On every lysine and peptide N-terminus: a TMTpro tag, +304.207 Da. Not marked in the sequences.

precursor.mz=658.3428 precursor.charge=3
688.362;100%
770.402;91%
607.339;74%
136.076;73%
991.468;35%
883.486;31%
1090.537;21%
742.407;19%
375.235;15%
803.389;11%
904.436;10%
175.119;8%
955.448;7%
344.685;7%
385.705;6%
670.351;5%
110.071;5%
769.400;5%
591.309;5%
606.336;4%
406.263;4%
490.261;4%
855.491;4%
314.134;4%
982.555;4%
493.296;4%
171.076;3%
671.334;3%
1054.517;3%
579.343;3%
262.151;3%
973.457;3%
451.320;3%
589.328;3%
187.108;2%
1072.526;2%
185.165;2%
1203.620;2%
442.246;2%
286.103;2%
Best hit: TSNYLVSTDPTDLSR (99%)
Elemental formula: C78[13C]7H138N20[15N]2O31 | Error: -0.4 ppm | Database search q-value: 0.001
Marked peaks:
175.119,y1
262.151,y2
375.235,y3
490.261,y4
591.309,y5
688.362,y6
344.685,y6^2+
803.389,y7
904.436,y8
991.468,y9
1090.537,y10
1203.620,y11
406.263,b1
493.296,b2
607.339,b3
770.402,b4
883.486,b5
982.555,b6
670.351,y6-H2O
671.334,y6-NH3
973.457,y9-H2O
1072.526,y10-H2O
589.328,b3-H2O
579.343,a3
742.407,a4
855.491,a5
187.108,internal VS
314.134,internal TDP
136.076,Imm-Y

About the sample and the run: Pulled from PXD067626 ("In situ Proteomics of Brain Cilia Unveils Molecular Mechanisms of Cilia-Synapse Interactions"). Organism(s): Mus musculus. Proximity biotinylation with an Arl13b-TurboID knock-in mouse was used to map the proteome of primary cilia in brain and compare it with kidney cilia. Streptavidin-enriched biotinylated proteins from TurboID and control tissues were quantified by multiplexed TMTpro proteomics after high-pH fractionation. Streptavidin bead enrichment of biotinylated proteins, on-bead trypsin digestion, TMTpro labelling, pooling, high-pH reversed-phase fractionation (6 or 12 fractions); nanoLC on Accucore C18 with FAIMS on Orbitrap Exploris 480 or Ascend, HCD MS2. Sample details: extract: streptavidin-enriched biotinylated proteins; fraction: fraction 4. Protein cleavage by trypsin. Fragmentation was done with HCD.